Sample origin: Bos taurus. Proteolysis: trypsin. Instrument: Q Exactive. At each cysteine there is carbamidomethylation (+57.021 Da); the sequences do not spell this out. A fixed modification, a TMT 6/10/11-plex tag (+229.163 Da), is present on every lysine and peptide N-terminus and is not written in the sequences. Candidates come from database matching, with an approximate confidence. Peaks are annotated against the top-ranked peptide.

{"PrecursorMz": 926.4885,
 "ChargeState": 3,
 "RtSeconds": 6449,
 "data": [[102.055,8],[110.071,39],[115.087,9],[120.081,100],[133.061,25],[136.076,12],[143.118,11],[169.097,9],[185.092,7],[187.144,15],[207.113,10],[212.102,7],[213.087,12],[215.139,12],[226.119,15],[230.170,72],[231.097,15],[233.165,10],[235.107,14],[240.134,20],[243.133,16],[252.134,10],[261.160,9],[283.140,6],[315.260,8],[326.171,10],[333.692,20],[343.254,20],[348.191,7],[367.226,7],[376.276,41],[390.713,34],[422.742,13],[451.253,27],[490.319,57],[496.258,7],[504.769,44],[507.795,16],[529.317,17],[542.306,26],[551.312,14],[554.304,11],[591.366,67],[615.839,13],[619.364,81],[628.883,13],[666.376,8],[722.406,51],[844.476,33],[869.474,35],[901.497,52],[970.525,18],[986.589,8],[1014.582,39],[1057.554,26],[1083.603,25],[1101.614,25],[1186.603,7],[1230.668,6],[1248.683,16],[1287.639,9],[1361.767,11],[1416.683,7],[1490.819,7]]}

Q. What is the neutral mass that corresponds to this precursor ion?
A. The expression (m/z − 1.00728) × 3 evaluates to 2776.444 Da.

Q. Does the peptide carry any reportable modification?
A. The answer is no.

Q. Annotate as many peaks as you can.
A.
y1 376.28
y3 591.37
y4 722.41
y5 869.47
y6 970.53
y7 1057.55
y8 1186.60
y9 1287.64
y10 1416.68
b1 343.25
b2 490.32
b3 619.36
b5 844.48
b6 901.50
b7 1014.58
b8 1101.61
b9 1248.68
b10 1361.77
b11 1490.82
b8-H2O 1083.60
b9-H2O 1230.67
a1 315.26
a7 986.59
internal SF-CO 207.11
internal ET-H2O 213.09
internal LE-CO 215.14
internal PQ 226.12
internal ET 231.10
internal FL-CO 233.17
internal SF 235.11
internal LE 243.13
internal FL 261.16
internal PQG 283.14
internal ISF 348.19
E immonium 102.06
F immonium 120.08
intact tag 230.17

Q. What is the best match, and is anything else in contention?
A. IFEPQGISFLETESTFMTNK
Est. probability: 99%

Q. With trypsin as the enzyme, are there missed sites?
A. None present.

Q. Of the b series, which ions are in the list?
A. b1, b2, b3, b5, b6, b7, b8, b9, b10 and b11.

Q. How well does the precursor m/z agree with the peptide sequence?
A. m/z (calc) = 926.4872; error = +1.4 ppm.

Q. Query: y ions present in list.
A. y1, y3, y4, y5, y6, y7, y8, y9 and y10.